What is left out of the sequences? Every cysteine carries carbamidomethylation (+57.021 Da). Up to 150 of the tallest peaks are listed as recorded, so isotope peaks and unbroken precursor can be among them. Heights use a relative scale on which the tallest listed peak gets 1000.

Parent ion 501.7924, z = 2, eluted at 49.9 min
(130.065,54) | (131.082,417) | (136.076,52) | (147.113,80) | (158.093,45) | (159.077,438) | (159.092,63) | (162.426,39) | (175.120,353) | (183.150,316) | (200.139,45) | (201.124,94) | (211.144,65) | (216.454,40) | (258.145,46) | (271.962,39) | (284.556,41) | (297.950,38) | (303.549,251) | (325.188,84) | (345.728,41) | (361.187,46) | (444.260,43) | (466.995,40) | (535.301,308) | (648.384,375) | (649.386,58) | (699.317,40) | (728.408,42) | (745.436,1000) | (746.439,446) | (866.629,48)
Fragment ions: 131.082 a2 | 158.093 y1-NH3 | 159.077 b2 | 175.120 y1 | 183.150 int(PL-CO) | 211.144 int(PL) | 258.145 b3 | 325.188 int(PLN) | 361.187 int(NFV) | 535.301 y4 | 648.384 y5 | 649.386 y5 isotope | 728.408 y6-NH3 | 745.436 y6 | 746.439 y6 isotope
Best match: SAVPLNFVR
Posterior probability: 0.99
Formula: C46H75N13O12; Monoisotopic mass: 1001.5658 Da; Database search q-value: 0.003; Specificity: one end was not made by the enzyme; Stretches of unproven order: S1-A2, N6-V8

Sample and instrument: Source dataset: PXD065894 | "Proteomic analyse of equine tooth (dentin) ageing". Sample species: Equus caballus. Label-free proteomics of equine cheek tooth dentin to find protein changes with ageing and with dental disease (apical infection). Teeth came from three groups of five horses: mature adult, old (healthy, age-matched control for disease) and diseased; this dataset is the dentin part of a four-tissue study. The sample: material: dentin. Peptides were produced with trypsin as the protease. Acquisition was done on Q Exactive HF.